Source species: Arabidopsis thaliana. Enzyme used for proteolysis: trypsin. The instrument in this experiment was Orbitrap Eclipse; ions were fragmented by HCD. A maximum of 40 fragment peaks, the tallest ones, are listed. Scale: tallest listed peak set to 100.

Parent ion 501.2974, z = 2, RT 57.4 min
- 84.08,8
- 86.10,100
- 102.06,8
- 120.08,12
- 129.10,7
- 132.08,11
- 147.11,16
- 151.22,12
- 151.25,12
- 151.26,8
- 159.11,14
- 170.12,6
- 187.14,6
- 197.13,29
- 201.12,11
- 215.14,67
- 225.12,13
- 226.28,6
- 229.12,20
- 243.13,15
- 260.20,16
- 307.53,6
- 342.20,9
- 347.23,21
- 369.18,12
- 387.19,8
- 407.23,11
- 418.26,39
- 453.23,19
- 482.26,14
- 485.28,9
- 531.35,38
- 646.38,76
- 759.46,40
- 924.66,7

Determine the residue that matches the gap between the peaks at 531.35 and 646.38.
Peak-to-peak difference 115.03; matches aspartate (D), residue mass 115.03.

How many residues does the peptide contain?
Its length is 9 residues.

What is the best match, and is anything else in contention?
ELLDLASIK
Est. probability: 99%

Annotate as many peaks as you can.
147.11 y1
260.20 y2
347.23 y3
418.26 y4
531.35 y5
646.38 y6
759.46 y7
243.13 b2
129.10 y1-H2O
201.12 y4-NH3++
225.12 b2-H2O
453.23 b4-H2O
102.06 a1
215.14 a2
229.12 LD internal
387.19 DLAS internal
84.08 imm. K-NH3
86.10 imm. L/I

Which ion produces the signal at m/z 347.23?
m/z: 347.23 | Ion: y3 | Description: the last 3 residues (SIK), charge 1+

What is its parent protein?
(thale cress) hypothetical protein (AT9943_LOCUS13494, A0A7G2EWY9), residues 356 to 364 (not unique: other genes encoding it, 7).

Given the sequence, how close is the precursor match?
Theory gives m/z 501.2975; the error is then -0.2 ppm.

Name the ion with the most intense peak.
The annotation at m/z 86.10 is imm. L/I, which stands for the immonium ion of leucine or isoleucine.